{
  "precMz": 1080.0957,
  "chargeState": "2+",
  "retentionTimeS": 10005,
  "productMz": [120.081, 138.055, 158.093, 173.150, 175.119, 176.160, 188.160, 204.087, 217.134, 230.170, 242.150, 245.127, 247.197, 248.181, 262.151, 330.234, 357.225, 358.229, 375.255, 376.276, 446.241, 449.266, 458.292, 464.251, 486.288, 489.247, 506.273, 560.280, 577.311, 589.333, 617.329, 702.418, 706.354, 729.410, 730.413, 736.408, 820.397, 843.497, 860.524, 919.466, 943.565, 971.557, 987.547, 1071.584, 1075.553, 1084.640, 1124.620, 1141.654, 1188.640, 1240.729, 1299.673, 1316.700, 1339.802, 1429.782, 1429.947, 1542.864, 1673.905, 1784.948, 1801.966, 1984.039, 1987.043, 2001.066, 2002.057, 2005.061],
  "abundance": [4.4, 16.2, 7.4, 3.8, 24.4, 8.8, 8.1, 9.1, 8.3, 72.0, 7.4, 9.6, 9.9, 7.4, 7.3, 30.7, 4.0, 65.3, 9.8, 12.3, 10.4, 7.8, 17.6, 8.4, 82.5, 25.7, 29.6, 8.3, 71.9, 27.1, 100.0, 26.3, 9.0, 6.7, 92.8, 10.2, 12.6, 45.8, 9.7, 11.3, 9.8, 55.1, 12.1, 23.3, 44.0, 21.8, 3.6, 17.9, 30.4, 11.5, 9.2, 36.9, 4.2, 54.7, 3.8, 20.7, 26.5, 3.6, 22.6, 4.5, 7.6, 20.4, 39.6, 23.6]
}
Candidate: (tmt)-QQMILQIGVVNEAPFSR
Probability: 0.99
Elemental formula: C93[13C]4H160N25[15N]O27S; Calculated monoisotopic mass: 2158.1771 Da; Precursor error: -0.1 ppm; Explained intensity: 82%; Backbone bonds with an ion: 15 of 16; Protein match: Desmocollin-2 (DSC2, Q02487); Protein's organism: Homo sapiens; Neutral mass: 2158.177 Da; Residues whose order the peaks leave open: P14-F15
Fragment assignments: {"y1+": 175.119, "y2+": 262.151, "y4+": 506.273, "y5+": 577.311, "y6+": 706.354, "y7+": 820.397, "y8+": 919.466, "y10+": 1075.553, "y11+": 1188.640, "y12+": 1316.700, "y13+": 1429.782, "y14+": 1542.864, "y15+": 1673.905, "y16+": 1801.966, "b1+": 358.229, "b2+": 486.288, "b3+": 617.329, "b4+": 730.413, "b5+": 843.497, "b6+": 971.557, "b7+": 1084.640, "b8+": 1141.654, "b9+": 1240.729, "b10+": 1339.802, "y1-NH3+": 158.093, "y2-NH3+": 245.127, "y4-NH3+": 489.247, "y5-NH3+": 560.280, "y12-NH3+": 1299.673, "y16-NH3+": 1784.948, "a1+": 330.234, "a2+": 458.292, "a3+": 589.333, "a4+": 702.418, "a6+": 943.565, "p-NH3++": 1071.584, "int(LQ)": 242.150, "immonium F": 120.081, "whole tag": 230.170}

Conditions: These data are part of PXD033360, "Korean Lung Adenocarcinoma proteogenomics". Origin (species): Homo sapiens. Sample details: material: lung tissue; clinical group: never-smoker lung adenocarcinoma without EGFR or ALK alteration; extract: tryptic peptides, high-pH reversed-phase fraction, global proteome; fraction: 13. Protease: trypsin. Spectra were acquired by HCD fragmentation; the instrument was Q Exactive.